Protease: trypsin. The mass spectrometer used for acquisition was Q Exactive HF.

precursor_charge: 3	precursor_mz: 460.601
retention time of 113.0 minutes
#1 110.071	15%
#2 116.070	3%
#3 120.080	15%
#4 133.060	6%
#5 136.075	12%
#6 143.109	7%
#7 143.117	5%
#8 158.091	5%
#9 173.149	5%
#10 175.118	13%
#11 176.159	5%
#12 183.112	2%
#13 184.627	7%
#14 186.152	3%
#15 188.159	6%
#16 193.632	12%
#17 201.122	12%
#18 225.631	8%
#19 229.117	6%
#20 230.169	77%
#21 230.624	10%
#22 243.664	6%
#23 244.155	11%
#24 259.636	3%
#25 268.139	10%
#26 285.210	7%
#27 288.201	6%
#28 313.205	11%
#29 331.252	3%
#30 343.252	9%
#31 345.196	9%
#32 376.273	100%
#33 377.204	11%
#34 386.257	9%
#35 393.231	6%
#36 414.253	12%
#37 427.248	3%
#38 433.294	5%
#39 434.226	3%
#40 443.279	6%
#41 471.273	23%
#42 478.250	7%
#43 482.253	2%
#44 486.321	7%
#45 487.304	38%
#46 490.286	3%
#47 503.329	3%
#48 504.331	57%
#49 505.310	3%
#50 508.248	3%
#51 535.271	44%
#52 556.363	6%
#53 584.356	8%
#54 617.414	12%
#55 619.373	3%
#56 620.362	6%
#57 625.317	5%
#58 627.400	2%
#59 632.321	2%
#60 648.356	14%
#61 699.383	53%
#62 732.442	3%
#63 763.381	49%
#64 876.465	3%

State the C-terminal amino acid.
Lysine, written K.

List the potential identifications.
#1 [+229.1629]-M[+15.9949]TGLDLQK[+229.1629] (prob. 99%)

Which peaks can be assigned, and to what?
201.122,int LD-CO
229.117,int LD
230.169,tag ion
244.155,y2-NH3++
376.273,y1
377.204,b1
414.253,b2-CH4SO
471.273,b3-CH4SO
478.250,b2
486.321,y2-H2O
487.304,y2-NH3
504.331,y2
535.271,b3
584.356,b4-CH4SO
617.414,y3
620.362,a4
648.356,b4
699.383,b5-CH4SO
732.442,y4
763.381,b5
876.465,b6